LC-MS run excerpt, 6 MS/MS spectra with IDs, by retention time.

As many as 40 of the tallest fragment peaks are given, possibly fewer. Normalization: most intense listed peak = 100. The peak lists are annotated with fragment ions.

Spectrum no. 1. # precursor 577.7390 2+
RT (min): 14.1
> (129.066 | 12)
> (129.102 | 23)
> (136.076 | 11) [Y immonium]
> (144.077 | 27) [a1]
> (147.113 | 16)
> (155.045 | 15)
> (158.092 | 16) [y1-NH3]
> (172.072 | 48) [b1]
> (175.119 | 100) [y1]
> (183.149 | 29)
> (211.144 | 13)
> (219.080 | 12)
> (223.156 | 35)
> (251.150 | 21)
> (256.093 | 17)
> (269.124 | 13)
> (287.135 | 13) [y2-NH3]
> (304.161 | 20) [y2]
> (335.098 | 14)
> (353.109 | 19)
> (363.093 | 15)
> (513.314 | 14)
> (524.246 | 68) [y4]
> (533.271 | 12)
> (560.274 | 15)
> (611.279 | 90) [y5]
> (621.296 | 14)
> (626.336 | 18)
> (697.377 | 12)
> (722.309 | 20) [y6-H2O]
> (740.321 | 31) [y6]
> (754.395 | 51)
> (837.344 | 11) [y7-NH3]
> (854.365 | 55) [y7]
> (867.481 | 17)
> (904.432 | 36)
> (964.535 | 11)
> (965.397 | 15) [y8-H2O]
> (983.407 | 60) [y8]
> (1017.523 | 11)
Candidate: [+43.0058]-QENESGYER, probability 0.99
Chemical formula: C45H67N15O21
Measured neutral mass: 1153.463 Da

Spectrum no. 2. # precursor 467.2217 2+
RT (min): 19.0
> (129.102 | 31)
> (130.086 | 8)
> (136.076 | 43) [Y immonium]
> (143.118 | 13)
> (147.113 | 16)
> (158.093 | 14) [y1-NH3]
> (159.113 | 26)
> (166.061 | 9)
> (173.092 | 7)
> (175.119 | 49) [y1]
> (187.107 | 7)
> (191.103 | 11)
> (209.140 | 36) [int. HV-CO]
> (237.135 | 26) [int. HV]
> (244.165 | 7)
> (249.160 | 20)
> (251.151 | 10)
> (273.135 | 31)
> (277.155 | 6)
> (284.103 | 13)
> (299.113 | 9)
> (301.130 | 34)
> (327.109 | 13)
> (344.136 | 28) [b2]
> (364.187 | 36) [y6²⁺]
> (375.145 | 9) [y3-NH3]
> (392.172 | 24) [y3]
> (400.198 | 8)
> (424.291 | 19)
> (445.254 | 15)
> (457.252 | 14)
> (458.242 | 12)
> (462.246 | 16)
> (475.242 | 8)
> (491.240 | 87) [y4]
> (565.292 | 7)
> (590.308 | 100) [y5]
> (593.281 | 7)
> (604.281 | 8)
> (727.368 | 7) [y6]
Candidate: [+43.0058]-YHVVGC[+57.0215]R, probability 0.99
Chemical formula: C39H60N14O11S
Measured neutral mass: 932.429 Da

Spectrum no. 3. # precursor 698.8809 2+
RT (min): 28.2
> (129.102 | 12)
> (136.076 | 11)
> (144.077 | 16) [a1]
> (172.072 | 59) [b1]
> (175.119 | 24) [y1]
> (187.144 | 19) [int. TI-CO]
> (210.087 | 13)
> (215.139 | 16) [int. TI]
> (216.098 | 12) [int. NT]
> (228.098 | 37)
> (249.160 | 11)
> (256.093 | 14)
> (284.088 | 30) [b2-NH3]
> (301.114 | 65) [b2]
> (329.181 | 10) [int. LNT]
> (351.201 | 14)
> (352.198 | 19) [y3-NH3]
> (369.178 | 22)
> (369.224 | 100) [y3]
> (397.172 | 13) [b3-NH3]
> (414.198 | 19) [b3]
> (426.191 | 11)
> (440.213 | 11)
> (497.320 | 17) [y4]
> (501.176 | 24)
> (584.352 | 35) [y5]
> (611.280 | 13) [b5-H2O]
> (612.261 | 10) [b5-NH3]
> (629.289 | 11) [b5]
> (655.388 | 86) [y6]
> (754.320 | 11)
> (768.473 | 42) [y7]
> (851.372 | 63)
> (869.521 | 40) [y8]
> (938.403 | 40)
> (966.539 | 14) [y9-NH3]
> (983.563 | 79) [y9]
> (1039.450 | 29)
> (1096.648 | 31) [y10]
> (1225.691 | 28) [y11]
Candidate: [+43.0058]-QELNTIASKPPR, probability 0.99
Chemical formula: C59H101N19O20
Measured neutral mass: 1395.747 Da

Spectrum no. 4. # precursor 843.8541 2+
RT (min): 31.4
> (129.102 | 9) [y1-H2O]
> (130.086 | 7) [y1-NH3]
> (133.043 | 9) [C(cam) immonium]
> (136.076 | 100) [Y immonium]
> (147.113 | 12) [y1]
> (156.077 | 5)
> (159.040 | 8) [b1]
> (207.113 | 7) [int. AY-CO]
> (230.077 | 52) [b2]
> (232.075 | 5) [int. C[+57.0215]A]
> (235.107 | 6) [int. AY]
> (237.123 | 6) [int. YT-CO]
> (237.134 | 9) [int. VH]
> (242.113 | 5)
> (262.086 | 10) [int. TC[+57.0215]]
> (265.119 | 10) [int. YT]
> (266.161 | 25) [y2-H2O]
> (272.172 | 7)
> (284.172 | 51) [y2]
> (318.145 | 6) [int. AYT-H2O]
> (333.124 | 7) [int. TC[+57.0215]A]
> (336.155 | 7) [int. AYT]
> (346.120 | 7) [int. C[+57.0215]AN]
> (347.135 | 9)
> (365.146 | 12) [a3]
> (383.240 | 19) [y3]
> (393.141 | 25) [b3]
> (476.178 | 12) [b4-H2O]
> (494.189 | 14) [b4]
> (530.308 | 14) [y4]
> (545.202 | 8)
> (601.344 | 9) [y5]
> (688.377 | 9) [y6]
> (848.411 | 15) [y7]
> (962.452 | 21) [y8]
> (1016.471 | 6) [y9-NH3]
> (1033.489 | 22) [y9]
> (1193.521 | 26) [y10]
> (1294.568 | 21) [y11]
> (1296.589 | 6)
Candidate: [+43.0058]-DAYTC[+57.0215]ANC[+57.0215]SAFVHK, probability 0.99
Chemical formula: C70H103N21O24S2
Measured neutral mass: 1685.694 Da

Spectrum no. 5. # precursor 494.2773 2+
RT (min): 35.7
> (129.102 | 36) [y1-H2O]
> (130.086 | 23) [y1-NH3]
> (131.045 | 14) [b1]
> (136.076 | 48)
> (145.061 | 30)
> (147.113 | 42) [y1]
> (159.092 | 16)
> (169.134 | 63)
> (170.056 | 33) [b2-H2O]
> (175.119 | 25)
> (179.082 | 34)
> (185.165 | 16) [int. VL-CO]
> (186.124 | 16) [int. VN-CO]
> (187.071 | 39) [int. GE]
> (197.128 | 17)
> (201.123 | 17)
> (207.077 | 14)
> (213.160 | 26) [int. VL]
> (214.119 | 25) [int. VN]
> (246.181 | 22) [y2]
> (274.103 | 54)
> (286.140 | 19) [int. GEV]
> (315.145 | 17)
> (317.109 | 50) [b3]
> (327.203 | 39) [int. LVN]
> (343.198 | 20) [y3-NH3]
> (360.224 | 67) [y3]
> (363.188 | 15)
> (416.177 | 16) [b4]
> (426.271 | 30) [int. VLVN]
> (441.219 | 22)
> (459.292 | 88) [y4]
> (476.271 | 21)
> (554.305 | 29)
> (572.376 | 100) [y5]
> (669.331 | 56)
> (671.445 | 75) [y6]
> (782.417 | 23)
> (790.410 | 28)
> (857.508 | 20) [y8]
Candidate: [+43.0058]-SGEVLVNVK, probability 0.99
Chemical formula: C42H74N12O15
Measured neutral mass: 986.540 Da

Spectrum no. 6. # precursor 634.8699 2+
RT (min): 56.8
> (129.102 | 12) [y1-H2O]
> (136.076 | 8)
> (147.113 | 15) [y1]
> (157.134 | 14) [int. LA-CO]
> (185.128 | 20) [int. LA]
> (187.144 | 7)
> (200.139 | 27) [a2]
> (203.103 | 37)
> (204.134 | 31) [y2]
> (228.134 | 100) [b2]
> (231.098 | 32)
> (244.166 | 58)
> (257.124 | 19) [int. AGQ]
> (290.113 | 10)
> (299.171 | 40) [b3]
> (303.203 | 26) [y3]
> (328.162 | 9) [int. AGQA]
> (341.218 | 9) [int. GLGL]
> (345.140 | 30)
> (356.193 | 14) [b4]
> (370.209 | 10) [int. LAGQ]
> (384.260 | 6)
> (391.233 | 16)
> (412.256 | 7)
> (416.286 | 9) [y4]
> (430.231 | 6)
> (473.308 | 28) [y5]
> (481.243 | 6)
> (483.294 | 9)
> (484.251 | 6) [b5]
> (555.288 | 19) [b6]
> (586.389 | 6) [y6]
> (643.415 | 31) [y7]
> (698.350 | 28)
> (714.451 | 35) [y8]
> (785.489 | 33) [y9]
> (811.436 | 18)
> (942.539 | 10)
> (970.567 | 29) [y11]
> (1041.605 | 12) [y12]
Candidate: [+43.0058]-ALAGQAAGLGLVGK, probability 0.99
Chemical formula: C55H97N17O17
Measured neutral mass: 1267.725 Da

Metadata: Material from Homo sapiens was analysed. Recorded for this sample: clinical group: histologically normal; time: adult; material: monocytes; extract: basic reversed-phase peptide fractionation; method: basic reversed-phase fractionation, LTQ Orbitrap Elite; fraction: 21. Protein cleavage by trypsin. Fragment ions were generated by HCD.